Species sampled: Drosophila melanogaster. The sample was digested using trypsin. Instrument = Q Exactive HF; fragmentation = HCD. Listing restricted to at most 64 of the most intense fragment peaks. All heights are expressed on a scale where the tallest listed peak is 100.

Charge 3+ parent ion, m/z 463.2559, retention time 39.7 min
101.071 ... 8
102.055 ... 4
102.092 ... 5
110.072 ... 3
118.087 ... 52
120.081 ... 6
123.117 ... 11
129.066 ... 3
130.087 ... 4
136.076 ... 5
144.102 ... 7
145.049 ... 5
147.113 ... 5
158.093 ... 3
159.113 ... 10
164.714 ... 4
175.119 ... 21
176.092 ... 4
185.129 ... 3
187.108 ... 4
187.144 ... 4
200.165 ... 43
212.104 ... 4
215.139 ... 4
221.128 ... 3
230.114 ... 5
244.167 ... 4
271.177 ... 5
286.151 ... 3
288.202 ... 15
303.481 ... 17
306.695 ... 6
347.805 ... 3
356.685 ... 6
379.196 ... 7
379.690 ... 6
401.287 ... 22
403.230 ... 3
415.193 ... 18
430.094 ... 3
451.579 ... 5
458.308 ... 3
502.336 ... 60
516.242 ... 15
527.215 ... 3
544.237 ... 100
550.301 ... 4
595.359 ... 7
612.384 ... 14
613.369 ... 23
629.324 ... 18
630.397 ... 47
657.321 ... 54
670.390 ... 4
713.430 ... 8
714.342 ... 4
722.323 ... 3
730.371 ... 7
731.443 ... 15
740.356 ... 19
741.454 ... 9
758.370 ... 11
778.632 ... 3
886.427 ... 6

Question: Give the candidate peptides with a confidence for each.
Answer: REEELTQTLLR
Posterior probability: 0.99

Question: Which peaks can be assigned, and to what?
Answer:
b4: 544.237
y4: 502.336
b5: 657.321
y5: 630.397
y5-NH3: 613.369
y3: 401.287
y1: 175.119
b6-H2O: 740.356
b3: 415.193
a5: 629.324
y6: 731.443
y2: 288.202
a4: 516.242
y5-H2O: 612.384
b6: 758.370
y6-H2O: 713.430
imm(Q): 101.071
a6: 730.371
b7: 886.427
b6(2+): 379.690
y5-H2O(2+): 306.695
int(TQ): 230.114
y2-NH3: 271.177
int(LT): 215.139
imm(E): 102.055
int(TQ-H2O): 212.104
int(LT-CO): 187.144
b4-NH3: 527.215
b2: 286.151
y1-NH3: 158.093

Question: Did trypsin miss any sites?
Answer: 1 found, after R1.

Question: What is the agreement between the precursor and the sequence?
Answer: The deviation from the calculated m/z of 463.2562 is -0.6 ppm.